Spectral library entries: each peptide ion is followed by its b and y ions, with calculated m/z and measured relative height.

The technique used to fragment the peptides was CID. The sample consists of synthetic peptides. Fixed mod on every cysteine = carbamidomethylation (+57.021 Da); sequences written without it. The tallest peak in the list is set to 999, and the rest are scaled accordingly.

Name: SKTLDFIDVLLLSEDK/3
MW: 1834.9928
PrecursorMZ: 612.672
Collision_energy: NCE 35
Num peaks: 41
216.13 40 b2
239.61 1 y4²⁺
262.14 67 y2
273.15 1 b5²⁺
296.15 6 y5²⁺
317.18 2 b3
346.68 6 b6²⁺
352.69 66 y6²⁺
391.18 318 y3
403.23 27 b7²⁺
409.24 62 y7²⁺
430.27 28 b4
458.77 43 y8²⁺
478.21 999 y4
510.27 133 b9²⁺
516.28 36 y9²⁺
545.29 61 b5
566.82 490 b10²⁺
591.30 768 y5
623.36 221 b11²⁺
646.36 12 y11²⁺
679.90 883 b12²⁺
692.36 72 b6
704.38 565 y6
723.42 474 b13²⁺
760.42 7 y13²⁺
787.94 82 b14²⁺
805.45 108 b7
810.94 7 y14²⁺
817.47 214 y7
845.45 210 b15²⁺
916.53 36 y8
920.47 70 b8
1019.54 147 b9
1031.56 70 y9
1132.62 118 b10
1144.65 17 y10
1245.71 95 b11
1358.79 2 b12
1406.74 1 y12
1445.82 1 b13

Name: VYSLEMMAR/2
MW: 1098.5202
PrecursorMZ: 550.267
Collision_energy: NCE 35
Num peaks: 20
175.12 28 y1
246.16 56 y2
254.62 1 y4²⁺
263.14 233 b2
319.14 2 y5²⁺
350.17 77 b3
375.69 3 y6²⁺
377.20 78 y3
419.20 29 y7²⁺
463.26 28 b4
500.73 59 y8²⁺
508.24 196 y4
592.30 62 b5
637.28 259 y5
723.34 68 b6
750.36 143 y6
837.40 999 y7
854.38 44 b7
925.42 25 b8
1000.46 39 y8

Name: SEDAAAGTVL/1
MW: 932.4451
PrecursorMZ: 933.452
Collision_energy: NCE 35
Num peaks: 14
332.11 8 b3
332.22 8 y3
389.24 2 y4
403.15 9 b4
460.28 68 y5
474.18 24 b5
531.31 34 y6
545.22 99 b6
602.24 75 b7
602.35 75 y7
703.29 294 b8
717.38 13 y8
802.36 999 b9
846.42 1 y9

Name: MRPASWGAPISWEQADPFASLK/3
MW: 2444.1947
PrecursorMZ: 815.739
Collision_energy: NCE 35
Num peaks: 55
260.20 23 y2
272.14 37 b5²⁺
283.17 4 y5²⁺
288.15 54 b2
331.70 13 y6²⁺
347.23 120 y3
365.18 2 b6²⁺
385.20 11 b3
389.21 3 y7²⁺
393.69 16 b7²⁺
418.27 63 y4
429.21 55 b8²⁺
456.24 36 b4
477.73 104 b9²⁺
488.76 40 y9²⁺
534.28 113 b10²⁺
543.27 67 b5
553.28 53 y10²⁺
565.33 36 y5
577.79 63 b11²⁺
646.32 151 y11²⁺
662.39 825 y6
670.83 317 b12²⁺
689.84 210 y12²⁺
729.35 97 b6
746.38 12 y13²⁺
777.41 794 y7
786.37 184 b7
794.90 999 y14²⁺
799.38 739 b14²⁺
830.42 39 y15²⁺
848.45 685 y8
857.41 712 b8
940.94 17 b17²⁺
951.97 59 y17²⁺
954.46 14 b9
976.51 656 y9
995.49 34 y18²⁺
1014.48 135 b18²⁺
1031.01 12 y19²⁺
1067.55 380 b10
1105.55 455 y10
1150.05 216 b21²⁺
1154.58 173 b11
1157.58 15 y21²⁺
1291.63 115 y11
1340.66 107 b12
1378.66 161 y12
1469.70 62 b13
1491.75 12 y13
1588.80 34 y14
1597.76 2 b14
1716.86 1 y16
1783.82 5 b16
1880.87 1 b17

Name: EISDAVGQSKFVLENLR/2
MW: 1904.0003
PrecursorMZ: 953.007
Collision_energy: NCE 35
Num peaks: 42
288.20 13 y2
330.17 5 b3
402.25 127 y3
445.19 15 b4
508.26 24 b10²⁺
516.23 41 b5
531.29 145 y4
553.32 32 y9²⁺
615.30 58 b6
617.35 24 y10²⁺
631.32 15 b12²⁺
644.37 344 y5
645.86 188 y11²⁺
672.32 33 b7
695.40 127 y12²⁺
730.91 846 y13²⁺
743.44 305 y6
752.39 29 b14²⁺
788.43 177 y14²⁺
800.38 65 b8
809.41 33 b15²⁺
831.94 379 y15²⁺
865.95 53 b16²⁺
887.41 108 b9
888.49 333 y16²⁺
890.51 648 y7
1015.51 45 b10
1018.60 238 y8
1105.64 487 y9
1162.57 102 b11
1233.69 155 y10
1261.64 145 b12
1290.72 999 y11
1374.73 70 b13
1389.78 180 y12
1460.82 62 y13
1503.77 61 b14
1575.85 23 y14
1617.81 18 b15
1662.88 32 y15
1730.90 51 b16
1775.96 9 y16

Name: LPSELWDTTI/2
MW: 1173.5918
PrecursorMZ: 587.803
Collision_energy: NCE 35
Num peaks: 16
211.14 1 b2
233.15 134 y2
298.18 9 b3
334.20 54 y3
427.22 43 b4
449.22 527 y4
540.30 281 b5
635.30 255 y5
726.38 999 b6
748.39 39 y6
841.41 116 b7
877.43 16 y7
942.46 237 b8
964.46 2 y8
1043.50 659 b9
1061.52 7 y9

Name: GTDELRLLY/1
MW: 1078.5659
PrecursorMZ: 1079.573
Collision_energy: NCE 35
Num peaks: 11
403.15 11 b4
408.25 4 y3
516.23 21 b5
564.35 33 y4
672.33 219 b6
677.43 677 y5
785.42 118 b7
806.48 999 y6
898.50 351 b8
921.50 62 y7
1022.55 8 y8

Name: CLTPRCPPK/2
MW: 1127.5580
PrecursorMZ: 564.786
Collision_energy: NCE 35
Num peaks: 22
244.17 76 y2
251.13 12 y4²⁺
274.12 235 b2
329.18 17 y5²⁺
341.22 233 y3
375.17 415 b3
377.71 75 y6²⁺
394.68 91 b6²⁺
428.23 266 y7²⁺
443.21 108 b7²⁺
472.22 11 b4
484.77 66 y8²⁺
491.73 90 b8²⁺
501.25 109 y4
628.32 114 b5
657.35 70 y5
754.40 999 y6
788.35 430 b6
855.45 608 y7
885.41 118 b7
968.53 20 y8
982.46 31 b8

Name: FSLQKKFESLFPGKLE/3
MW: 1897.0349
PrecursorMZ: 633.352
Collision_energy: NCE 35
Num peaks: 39
195.12 2 y3²⁺
235.11 33 b2
261.14 60 y2
272.16 48 y5²⁺
345.69 41 y6²⁺
348.19 16 b3
389.24 35 y3
402.24 6 y7²⁺
440.26 36 b7²⁺
446.26 42 y4
476.25 40 b4
510.27 15 y9²⁺
543.31 999 y5
548.30 74 b9²⁺
583.81 31 y10²⁺
604.84 214 b10²⁺
647.86 41 y11²⁺
678.37 297 b11²⁺
690.38 422 y6
711.90 37 y12²⁺
726.90 31 b12²⁺
732.44 56 b6
755.41 94 b13²⁺
775.93 37 y13²⁺
803.47 53 y7
819.46 420 b14²⁺
832.47 105 y14²⁺
875.99 168 y15²⁺
876.00 168 b15²⁺
879.51 44 b7
890.50 73 y8
1008.55 97 b8
1019.54 19 y9
1095.58 11 b9
1166.61 4 y10
1208.67 37 b10
1294.70 2 y11
1355.74 63 b11
1422.80 2 y12

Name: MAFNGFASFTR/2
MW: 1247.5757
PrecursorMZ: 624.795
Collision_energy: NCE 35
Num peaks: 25
175.12 10 y1
203.08 134 b2
276.17 123 y2
291.16 2 y5²⁺
350.15 217 b3
364.69 2 y6²⁺
393.20 11 y7²⁺
423.24 259 y3
450.22 17 y8²⁺
464.20 176 b4
510.27 644 y4
521.22 97 b5
523.76 716 y9²⁺
559.27 79 y10²⁺
581.30 999 y5
668.29 125 b6
728.37 481 y6
739.32 107 b7
785.39 776 y7
826.36 52 b8
899.44 689 y8
973.42 45 b9
1046.51 501 y9
1074.47 36 b10
1117.54 101 y10

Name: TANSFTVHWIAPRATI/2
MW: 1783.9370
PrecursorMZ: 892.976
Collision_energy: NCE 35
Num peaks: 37
287.14 9 b3
304.19 3 y3
374.17 18 b4
460.29 38 y4
464.27 3 y8²⁺
521.24 21 b5
532.80 27 y9²⁺
557.34 775 y5
579.29 7 b10²⁺
582.34 18 y10²⁺
622.28 21 b6
628.38 999 y6
632.86 33 y11²⁺
663.34 13 b12²⁺
706.40 57 y12²⁺
721.35 56 b7
741.39 681 b13²⁺
741.46 681 y7
749.91 70 y13²⁺
776.90 108 b14²⁺
806.93 231 y14²⁺
827.43 245 b15²⁺
842.45 85 y15²⁺
858.41 325 b8
927.54 801 y8
1044.49 450 b9
1064.60 982 y9
1157.57 643 b10
1163.67 243 y10
1228.61 713 b11
1264.72 284 y11
1325.66 11 b12
1411.78 55 y12
1481.76 1 b13
1498.82 25 y13
1552.80 1 b14
1612.86 7 y14

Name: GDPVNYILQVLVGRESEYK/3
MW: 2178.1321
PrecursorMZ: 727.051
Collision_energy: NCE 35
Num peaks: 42
270.11 28 b3
310.18 44 y2
328.15 4 y5²⁺
369.18 56 b4
406.20 8 y6²⁺
434.71 37 y7²⁺
439.22 21 y3
483.22 65 b5
484.25 135 y8²⁺
526.25 19 y4
540.79 13 y9²⁺
590.32 32 y10²⁺
646.28 87 b6
654.35 77 y11²⁺
655.29 39 y5
710.89 160 y12²⁺
759.37 50 b7
762.93 12 b14²⁺
767.44 282 y13²⁺
811.39 3 y6
827.45 26 b15²⁺
848.97 414 y14²⁺
868.42 10 y7
872.45 20 b8
905.99 999 y15²⁺
935.49 69 b17²⁺
955.52 243 y16²⁺
967.48 22 y8
1000.51 6 b9
1004.05 946 y17²⁺
1017.02 71 b18²⁺
1061.56 4 y18²⁺
1080.57 2 y9
1099.58 8 b10
1179.64 2 y10
1212.66 20 b11
1307.70 5 y11
1311.73 10 b12
1368.75 3 b13
1420.78 1 y12
1524.85 3 b14
1810.97 1 y15

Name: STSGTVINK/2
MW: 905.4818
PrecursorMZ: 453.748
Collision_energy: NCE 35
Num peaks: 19
147.11 39 y1
189.09 317 b2
237.16 3 y4²⁺
261.16 95 y2
276.12 20 b3
316.19 8 y6²⁺
333.14 14 b4
359.71 102 y7²⁺
374.24 99 y3
410.23 62 y8²⁺
434.19 101 b5
473.31 72 y4
533.26 50 b6
574.36 66 y5
631.38 189 y6
646.34 34 b7
718.41 999 y7
760.38 57 b8
819.46 4 y8